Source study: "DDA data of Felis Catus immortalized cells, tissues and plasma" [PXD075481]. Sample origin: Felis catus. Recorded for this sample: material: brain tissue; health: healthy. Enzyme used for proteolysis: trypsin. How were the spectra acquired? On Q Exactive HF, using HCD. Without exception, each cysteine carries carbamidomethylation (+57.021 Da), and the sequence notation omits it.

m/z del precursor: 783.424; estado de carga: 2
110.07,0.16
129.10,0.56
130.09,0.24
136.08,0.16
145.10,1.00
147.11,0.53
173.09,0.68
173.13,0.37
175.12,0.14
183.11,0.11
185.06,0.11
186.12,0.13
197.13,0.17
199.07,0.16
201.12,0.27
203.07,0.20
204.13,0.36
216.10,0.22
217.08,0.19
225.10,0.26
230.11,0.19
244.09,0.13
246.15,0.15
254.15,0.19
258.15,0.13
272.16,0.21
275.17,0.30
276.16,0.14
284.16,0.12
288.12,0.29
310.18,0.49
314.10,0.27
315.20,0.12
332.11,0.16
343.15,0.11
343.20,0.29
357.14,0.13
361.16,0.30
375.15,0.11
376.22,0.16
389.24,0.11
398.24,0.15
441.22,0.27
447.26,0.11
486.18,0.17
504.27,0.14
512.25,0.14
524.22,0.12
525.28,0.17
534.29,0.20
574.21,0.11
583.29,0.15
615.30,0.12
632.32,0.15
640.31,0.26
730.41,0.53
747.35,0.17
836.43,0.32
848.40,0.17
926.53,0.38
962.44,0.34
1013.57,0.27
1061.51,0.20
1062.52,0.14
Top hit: TVQSHSPVPVSATAGK (99%)
Modifications: none | Chemical formula: C67H112N20O23 | Monoisotopic mass: 1564.8209 Da | Intensity explained: 38% | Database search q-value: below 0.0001 | Neutral mass: 1564.833 Da
Explained peaks:
H immonium	110.07
y(1)-H2O	129.10
y(1)-NH3	130.09
y(1)	147.11
a(2)	173.13
b(2)-H2O	183.11
y(2)-H2O	186.12
b(2)	201.12
y(2)	204.13
int(TAG)	230.11
y(3)-NH3	258.15
y(3)	275.17
int(SPV)	284.16
y(4)	376.22
y(5)	447.26
y(6)	534.29
b(6)	640.31
y(8)	730.41
b(8)	836.43
y(10)	926.53
y(11)	1013.57
Probable second peptide in the scan: TADSEVNTDQDIEK (2+, m/z 782.85): b(2) 173.09, y(2) 276.16, b(3) 288.12, b(4) 375.15, y(3) 389.24, y(4) 504.27, y(5) 632.32, y(6) 747.35, y(8) 962.44